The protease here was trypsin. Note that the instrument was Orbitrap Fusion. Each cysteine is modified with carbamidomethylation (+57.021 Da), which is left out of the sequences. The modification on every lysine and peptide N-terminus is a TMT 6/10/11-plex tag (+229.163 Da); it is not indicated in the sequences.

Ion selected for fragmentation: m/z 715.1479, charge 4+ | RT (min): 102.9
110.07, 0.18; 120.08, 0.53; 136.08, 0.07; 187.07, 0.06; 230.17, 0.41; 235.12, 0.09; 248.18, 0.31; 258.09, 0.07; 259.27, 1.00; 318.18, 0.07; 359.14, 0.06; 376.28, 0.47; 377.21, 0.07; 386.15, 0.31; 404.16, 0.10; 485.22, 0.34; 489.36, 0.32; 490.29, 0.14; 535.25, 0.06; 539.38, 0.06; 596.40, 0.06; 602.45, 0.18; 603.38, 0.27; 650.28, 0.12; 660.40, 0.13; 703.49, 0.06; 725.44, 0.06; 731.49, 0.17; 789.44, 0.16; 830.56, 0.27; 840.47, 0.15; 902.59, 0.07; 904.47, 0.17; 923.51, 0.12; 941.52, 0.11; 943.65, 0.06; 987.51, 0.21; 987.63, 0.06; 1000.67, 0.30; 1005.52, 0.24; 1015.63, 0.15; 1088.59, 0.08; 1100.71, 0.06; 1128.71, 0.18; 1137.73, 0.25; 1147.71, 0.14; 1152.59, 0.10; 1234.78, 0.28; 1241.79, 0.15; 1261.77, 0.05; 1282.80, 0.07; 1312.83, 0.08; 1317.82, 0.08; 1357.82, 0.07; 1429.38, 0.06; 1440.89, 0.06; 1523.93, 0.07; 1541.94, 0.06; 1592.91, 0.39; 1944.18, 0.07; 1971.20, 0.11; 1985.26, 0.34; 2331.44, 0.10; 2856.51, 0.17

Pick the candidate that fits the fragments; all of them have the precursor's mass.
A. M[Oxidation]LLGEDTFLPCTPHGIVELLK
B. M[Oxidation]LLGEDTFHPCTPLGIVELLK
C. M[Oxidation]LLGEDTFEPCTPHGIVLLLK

Option A. Match counts for b and y ions: 18 for A, 15 for B and 11 for C.

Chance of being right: 99%
Peak identities: 110.07 is immonium H, 120.08 is immonium F, 187.07 is internal GE, 230.17 is whole tag, 235.12 is internal PH, 258.09 is internal PC, 359.14 is internal PCT, 376.28 is y(1), 377.21 is b(1), 489.36 is y(2), 490.29 is b(2), 539.38 is b(3)-CH4SO, 596.40 is b(4)-CH4SO, 602.45 is y(3), 603.38 is b(3), 650.28 is internal PCTPHG, 660.40 is b(4), 725.44 is b(5)-CH4SO, 731.49 is y(4), 789.44 is b(5), 830.56 is y(5), 840.47 is b(6)-CH4SO, 904.47 is b(6), 941.52 is b(7)-CH4SO, 943.65 is y(6), 987.51 is b(7)-H2O, 1000.67 is y(7), 1005.52 is b(7), 1088.59 is b(8)-CH4SO, 1137.73 is y(8), 1152.59 is b(8), 1234.78 is y(9), 1317.82 is y(10)-H2O, 1592.91 is y(12)